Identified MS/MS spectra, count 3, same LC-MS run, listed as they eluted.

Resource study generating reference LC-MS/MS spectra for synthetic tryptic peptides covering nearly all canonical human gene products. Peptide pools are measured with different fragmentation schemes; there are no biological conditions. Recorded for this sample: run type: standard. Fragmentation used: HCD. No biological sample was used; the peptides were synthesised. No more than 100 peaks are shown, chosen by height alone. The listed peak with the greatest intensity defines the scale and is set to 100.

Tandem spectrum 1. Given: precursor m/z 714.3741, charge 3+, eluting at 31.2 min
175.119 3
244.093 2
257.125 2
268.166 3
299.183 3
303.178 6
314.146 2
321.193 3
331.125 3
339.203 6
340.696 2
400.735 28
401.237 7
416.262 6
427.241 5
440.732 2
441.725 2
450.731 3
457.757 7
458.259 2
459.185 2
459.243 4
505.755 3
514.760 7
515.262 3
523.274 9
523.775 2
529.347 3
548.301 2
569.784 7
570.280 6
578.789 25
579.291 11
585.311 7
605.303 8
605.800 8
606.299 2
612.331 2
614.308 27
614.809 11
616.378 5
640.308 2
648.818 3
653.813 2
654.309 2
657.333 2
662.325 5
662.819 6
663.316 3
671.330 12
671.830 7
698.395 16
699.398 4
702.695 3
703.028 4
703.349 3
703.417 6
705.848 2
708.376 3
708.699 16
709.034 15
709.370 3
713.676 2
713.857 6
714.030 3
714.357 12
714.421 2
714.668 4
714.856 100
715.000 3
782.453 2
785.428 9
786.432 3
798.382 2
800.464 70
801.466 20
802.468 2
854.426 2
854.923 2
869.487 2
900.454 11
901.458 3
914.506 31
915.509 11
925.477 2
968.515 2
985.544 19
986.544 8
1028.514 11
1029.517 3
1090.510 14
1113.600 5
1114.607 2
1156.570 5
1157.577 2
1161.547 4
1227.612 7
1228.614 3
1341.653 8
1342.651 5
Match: RAAQGTLSDQQANPSSLLQR [0.99]
Modifications: none; Mass error: +0.9 ppm; Explained intensity: 72%; Precursor neutral mass: 2140.100 Da; Order not shown by the fragments: R1-A3, G5-T6
Explained peaks:
| m/z | ion |
|---|---|
| 175.119 | y1 |
| 303.178 | y2 |
| 416.262 | y3 |
| 529.347 | y4 |
| 616.378 | y5 |
| 703.417 | y6 |
| 800.464 | y7 |
| 400.735 | y7++ |
| 914.506 | y8 |
| 457.757 | y8++ |
| 985.544 | y9 |
| 1113.600 | y10 |
| 299.183 | b3 |
| 427.241 | b4 |
| 585.311 | b6 |
| 698.395 | b7 |
| 785.428 | b8 |
| 900.454 | b9 |
| 450.731 | b9++ |
| 1028.514 | b10 |
| 514.760 | b10++ |
| 1156.570 | b11 |
| 578.789 | b11++ |
| 1227.612 | b12 |
| 614.308 | b12++ |
| 1341.653 | b13 |
| 671.330 | b13++ |
| 782.453 | y7-H2O |
| 968.515 | y9-NH3 |
| 548.301 | y10-H2O++ |
| 612.331 | y11-H2O++ |
| 340.696 | b7-H2O++ |
| 441.725 | b9-H2O++ |
| 505.755 | b10-H2O++ |
| 569.784 | b11-H2O++ |
| 605.303 | b12-H2O++ |
| 662.325 | b13-H2O++ |
| 662.819 | b13-NH3++ |
| 798.382 | b16-NH3++ |
| 854.426 | b17-H2O++ |
| 708.376 | precursor-H2O+++ |
| 708.699 | precursor-NH3+++ |
| 244.093 | DQ internal |
| 257.125 | QQ internal |
| 314.146 | QAN internal |
| 331.125 | SDQ internal |
| 401.237 | SSLL internal |
| 459.185 | SDQQ internal |
| 458.259 | y8++ isotope |
| 515.262 | b10++ isotope |
| 579.291 | b11++ isotope |
| 605.800 | b12-H2O++ isotope |
| 606.299 | b12-H2O++ 2nd isotope |
| 614.809 | b12++ isotope |
| 663.316 | b13-NH3++ isotope |
| 671.830 | b13++ isotope |
| 699.398 | b7 isotope |
| 709.034 | precursor-NH3+++ isotope |
| 709.370 | precursor-NH3+++ 2nd isotope |
| 786.432 | b8 isotope |
| 801.466 | y7 isotope |
| 802.468 | y7 2nd isotope |
| 854.923 | b17-H2O++ isotope |
| 901.458 | b9 isotope |
| 915.509 | y8 isotope |
| 986.544 | y9 isotope |
| 1029.517 | b10 isotope |
| 1114.607 | y10 isotope |
| 1157.577 | b11 isotope |
| 1228.614 | b12 isotope |
| 1342.651 | b13 isotope |

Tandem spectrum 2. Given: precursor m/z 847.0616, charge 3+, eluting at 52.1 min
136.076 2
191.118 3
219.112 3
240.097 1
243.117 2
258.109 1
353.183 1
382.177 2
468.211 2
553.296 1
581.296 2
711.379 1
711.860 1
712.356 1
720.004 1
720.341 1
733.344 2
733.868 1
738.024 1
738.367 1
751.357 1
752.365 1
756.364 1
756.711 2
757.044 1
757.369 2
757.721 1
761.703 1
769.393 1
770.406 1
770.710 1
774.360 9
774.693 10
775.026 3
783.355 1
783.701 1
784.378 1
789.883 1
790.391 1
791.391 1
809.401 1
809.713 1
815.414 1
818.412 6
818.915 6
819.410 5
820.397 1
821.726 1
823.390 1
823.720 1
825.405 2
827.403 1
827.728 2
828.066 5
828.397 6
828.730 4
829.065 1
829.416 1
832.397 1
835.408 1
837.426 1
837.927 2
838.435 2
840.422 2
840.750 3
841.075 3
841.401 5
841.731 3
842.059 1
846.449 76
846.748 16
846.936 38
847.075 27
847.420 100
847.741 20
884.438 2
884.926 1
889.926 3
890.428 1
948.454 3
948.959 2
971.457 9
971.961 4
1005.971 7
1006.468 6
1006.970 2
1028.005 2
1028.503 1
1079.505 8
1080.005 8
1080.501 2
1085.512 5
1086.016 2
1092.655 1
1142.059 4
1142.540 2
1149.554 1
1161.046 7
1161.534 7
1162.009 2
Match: AFYFDQDDAALEHFDRYFLR [0.90]
Modifications: none; Mass error: +1.0 ppm; Explained intensity: 20%; Precursor neutral mass: 2538.163 Da; Order not shown by the fragments: A1-F2, A10-R20
Explained peaks:
| m/z | ion |
|---|---|
| 733.868 | y11++ |
| 769.393 | y12++ |
| 884.438 | y14++ |
| 948.454 | y15++ |
| 1005.971 | y16++ |
| 1079.505 | y17++ |
| 720.004 | y17+++ |
| 1161.046 | y18++ |
| 774.360 | y18+++ |
| 219.112 | b2 |
| 382.177 | b3 |
| 818.412 | y13-NH3++ |
| 191.118 | a2 |
| 258.109 | DAA internal |
| 136.076 | imm(Y) |
| 720.341 | y17+++ isotope |
| 774.693 | y18+++ isotope |
| 775.026 | y18+++ 2nd isotope |
| 818.915 | y13-NH3++ isotope |
| 819.410 | y13-NH3++ 2nd isotope |
| 948.959 | y15++ isotope |
| 1006.468 | y16++ isotope |
| 1006.970 | y16++ 2nd isotope |
| 1080.005 | y17++ isotope |
| 1080.501 | y17++ 2nd isotope |

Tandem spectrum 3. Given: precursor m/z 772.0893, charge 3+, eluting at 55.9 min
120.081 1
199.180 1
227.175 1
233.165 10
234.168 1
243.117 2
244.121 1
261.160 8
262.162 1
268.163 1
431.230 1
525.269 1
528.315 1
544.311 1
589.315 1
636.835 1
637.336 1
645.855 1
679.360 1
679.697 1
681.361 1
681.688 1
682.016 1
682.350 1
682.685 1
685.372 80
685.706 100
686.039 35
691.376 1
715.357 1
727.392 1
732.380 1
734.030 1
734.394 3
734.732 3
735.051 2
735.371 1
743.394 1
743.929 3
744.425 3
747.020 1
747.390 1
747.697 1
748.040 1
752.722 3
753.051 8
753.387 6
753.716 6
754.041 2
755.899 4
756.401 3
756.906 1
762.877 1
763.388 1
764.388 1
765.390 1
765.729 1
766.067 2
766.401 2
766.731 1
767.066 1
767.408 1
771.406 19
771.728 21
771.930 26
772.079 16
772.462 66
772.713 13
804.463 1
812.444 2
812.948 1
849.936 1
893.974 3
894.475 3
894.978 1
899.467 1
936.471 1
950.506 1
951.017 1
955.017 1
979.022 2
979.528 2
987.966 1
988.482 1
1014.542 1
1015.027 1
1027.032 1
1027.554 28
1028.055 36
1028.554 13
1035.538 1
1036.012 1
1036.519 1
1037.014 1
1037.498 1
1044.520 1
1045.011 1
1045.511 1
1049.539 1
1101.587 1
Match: LFPGLYLGYLKLC(+57.02)SSVDQIK [0.90]
Modifications: carbamidomethylation on C13; Mass error: +0.8 ppm; Explained intensity: 60%; Precursor neutral mass: 2313.246 Da; Order not shown by the fragments: L12-K20
Explained peaks:
| m/z | ion |
|---|---|
| 1049.539 | y9 |
| 525.269 | y9++ |
| 589.315 | y10++ |
| 645.855 | y11++ |
| 727.392 | y12++ |
| 755.899 | y13++ |
| 812.444 | y14++ |
| 893.974 | y15++ |
| 950.506 | y16++ |
| 979.022 | y17++ |
| 1027.554 | y18++ |
| 685.372 | y18+++ |
| 734.394 | y19+++ |
| 261.160 | b2 |
| 528.315 | b5 |
| 691.376 | b6 |
| 804.463 | b7 |
| 747.390 | y13-NH3++ |
| 233.165 | a2 |
| 431.230 | PGLY internal |
| 544.311 | PGLYL internal |
| 120.081 | imm(F) |
| 234.168 | a2 isotope |
| 262.162 | b2 isotope |
| 685.706 | y18+++ isotope |
| 686.039 | y18+++ 2nd isotope |
| 734.732 | y19+++ isotope |
| 756.401 | y13++ isotope |
| 756.906 | y13++ 2nd isotope |
| 812.948 | y14++ isotope |
| 894.475 | y15++ isotope |
| 894.978 | y15++ 2nd isotope |
| 979.528 | y17++ isotope |
| 1028.055 | y18++ isotope |
| 1028.554 | y18++ 2nd isotope |